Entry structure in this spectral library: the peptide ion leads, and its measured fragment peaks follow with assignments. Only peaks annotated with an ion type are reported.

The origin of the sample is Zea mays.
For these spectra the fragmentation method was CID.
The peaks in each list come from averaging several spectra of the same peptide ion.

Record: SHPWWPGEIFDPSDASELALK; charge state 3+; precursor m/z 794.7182
> m/z: 376.181 I: 9 ann: internal IFD
> m/z: 489.210 I: 28 ann: b8^2
> m/z: 508.222 I: 15 ann: b4
> m/z: 515.766 I: 76 ann: y10^2
> m/z: 545.751 I: 23 ann: b9^2
> m/z: 573.281 I: 25 ann: y11^2
> m/z: 619.282 I: 17 ann: b10^2
> m/z: 646.812 I: 15 ann: y12^2
> m/z: 666.308 I: 14 ann: a5
> m/z: 676.800 I: 20 ann: b11^2
> m/z: 677.298 I: 22 ann: b11^2 13C
> m/z: 694.299 I: 76 ann: b5
> m/z: 731.419 I: 20 ann: y7
> m/z: 753.324 I: 9 ann: internal PWWPGE
> m/z: 844.911 I: 15 ann: y16^2
> m/z: 846.439 I: 22 ann: y8
> m/z: 847.455 I: 10 ann: y8 13C
> m/z: 848.370 I: 12 ann: b7
> m/z: 933.474 I: 21 ann: y9
> m/z: 977.414 I: 73 ann: b8
> m/z: 1030.528 I: 100 ann: y10
> m/z: 1090.494 I: 36 ann: b9
> m/z: 1145.553 I: 33 ann: y11
> m/z: 1292.621 I: 12 ann: y12
> m/z: 1352.597 I: 13 ann: b11
> m/z: 1353.584 I: 11 ann: b11 13C
Probability correct: 99%

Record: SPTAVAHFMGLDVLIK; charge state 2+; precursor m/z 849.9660
> m/z: 357.170 I: 54 ann: b4
> m/z: 373.277 I: 48 ann: y3
> m/z: 456.239 I: 70 ann: b5
> m/z: 472.340 I: 46 ann: y4
> m/z: 527.275 I: 76 ann: b6
> m/z: 586.818 I: 32 ann: y10^2
> m/z: 587.365 I: 29 ann: y5
> m/z: 614.286 I: 67 ann: b12^2
> m/z: 636.335 I: 37 ann: a7
> m/z: 663.820 I: 51 ann: b13^2
> m/z: 664.326 I: 100 ann: b7
> m/z: 671.871 I: 42 ann: y12^2
> m/z: 757.468 I: 53 ann: y7
> m/z: 811.399 I: 64 ann: b8
> m/z: 840.948 I: 58 ann: prec-H2O^2
> m/z: 888.509 I: 65 ann: y8
> m/z: 1035.573 I: 60 ann: y9
> m/z: 1172.635 I: 50 ann: y10
> m/z: 1243.672 I: 48 ann: y11
Probability correct: 95%